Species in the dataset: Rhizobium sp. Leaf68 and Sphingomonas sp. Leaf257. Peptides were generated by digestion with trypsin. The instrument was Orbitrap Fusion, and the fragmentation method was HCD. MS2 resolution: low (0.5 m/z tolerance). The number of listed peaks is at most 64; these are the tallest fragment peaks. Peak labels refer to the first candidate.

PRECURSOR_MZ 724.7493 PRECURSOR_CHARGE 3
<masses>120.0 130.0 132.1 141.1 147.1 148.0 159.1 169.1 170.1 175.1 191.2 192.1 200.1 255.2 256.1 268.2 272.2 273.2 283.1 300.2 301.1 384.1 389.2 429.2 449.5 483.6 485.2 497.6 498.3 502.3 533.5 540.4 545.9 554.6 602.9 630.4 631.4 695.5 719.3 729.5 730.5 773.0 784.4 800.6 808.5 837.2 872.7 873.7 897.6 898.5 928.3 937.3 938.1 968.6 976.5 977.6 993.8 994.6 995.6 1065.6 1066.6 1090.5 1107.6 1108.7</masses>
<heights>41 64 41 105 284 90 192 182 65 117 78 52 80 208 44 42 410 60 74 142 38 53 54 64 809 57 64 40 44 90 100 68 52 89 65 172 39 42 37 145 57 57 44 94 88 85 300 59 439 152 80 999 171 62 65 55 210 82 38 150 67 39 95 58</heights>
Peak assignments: 937.3 is y17(2+), 449.5 is y8(2+), 897.6 is y8, 272.2 is a2, 872.7 is y16(2+), 993.8 is y18(2+), 159.1 is immonium W, 630.4 is y5, 898.5 is y8 iso1, 1065.6 is y10, 729.5 is y6, 300.2 is b2, 175.1 is y1, 533.5 is y10(2+), 1107.6 is b9, 800.6 is y7, 502.3 is y4, 554.6 is b9(2+), 837.2 is y15(2+), 1066.6 is y10 iso1, 976.5 is b8-18, 602.9 is b10(2+), 429.2 is b3, 968.6 is y9, 1108.7 is b9 iso1, 730.5 is y6 iso1, 773.0 is y14(2+), 389.2 is y3, 784.4 is b6, 631.4 is y5 iso1
First choice: WLEAQRPLLPAPAVQLVDR (prob. 99%)
Formula: C100H162N28O26
Monoisotopic mass: 2171.2215 Da
Error: +2.1 ppm
Share of listed intensity explained: 67%
Backbone bonds with an ion: 15 of 18
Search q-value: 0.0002
From protein: Uncharacterized protein (N4G62_16280, A0ABU5LV40)
Neutral mass: 2171.226 Da